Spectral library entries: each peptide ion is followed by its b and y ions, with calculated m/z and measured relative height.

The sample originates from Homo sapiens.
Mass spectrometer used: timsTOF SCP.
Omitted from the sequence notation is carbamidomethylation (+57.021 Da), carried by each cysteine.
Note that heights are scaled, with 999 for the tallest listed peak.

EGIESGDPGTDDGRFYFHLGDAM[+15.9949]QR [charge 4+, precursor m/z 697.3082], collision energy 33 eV
693.30 <999> <y6>
403.69 <810> <y7 2+>
864.90 <708> <y14 2+>
943.44 <448> <y8>
806.38 <189> <y7>

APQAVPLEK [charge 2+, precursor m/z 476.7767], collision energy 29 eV
486.29 <999> <y4>
467.26 <390> <b5>
784.46 <343> <y7>
389.24 <254> <y3>
656.40 <245> <y6>
297.16 <230> <b3>
276.16 <210> <y2>
368.19 <148> <b4>
881.51 <106> <y8>
585.36 <32> <y5>

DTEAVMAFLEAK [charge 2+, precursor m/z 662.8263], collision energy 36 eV
678.38 <999> <y6>
346.12 <929> <b3>
809.42 <807> <y7>
417.16 <750> <b4>
647.27 <541> <b6>
347.19 <476> <y3>
460.28 <393> <y4>
607.34 <323> <y5>
979.53 <297> <y9>
516.23 <236> <b5>
908.49 <236> <y8>
1108.57 <175> <y10>

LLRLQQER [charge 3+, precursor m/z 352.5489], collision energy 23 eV
471.78 <999> <y7 2+>
673.36 <410> <y5>
415.24 <399> <y6 2+>
383.28 <348> <b3>
624.42 <315> <b5>
432.22 <296> <y3>

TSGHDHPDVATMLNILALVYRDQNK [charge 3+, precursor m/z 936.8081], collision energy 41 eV
610.34 <999> <y10 2+>
625.27 <800> <b12 2+>
795.37 <608> <b15 2+>
943.98 <573> <b18 2+>
518.28 <502> <y8 2+>
1035.56 <497> <y8>
1219.68 <473> <y10>
498.19 <444> <b5>
383.17 <333> <b4>
635.25 <298> <b6>
922.47 <275> <y7>
1362.61 <158> <b13>
660.34 <123> <y5>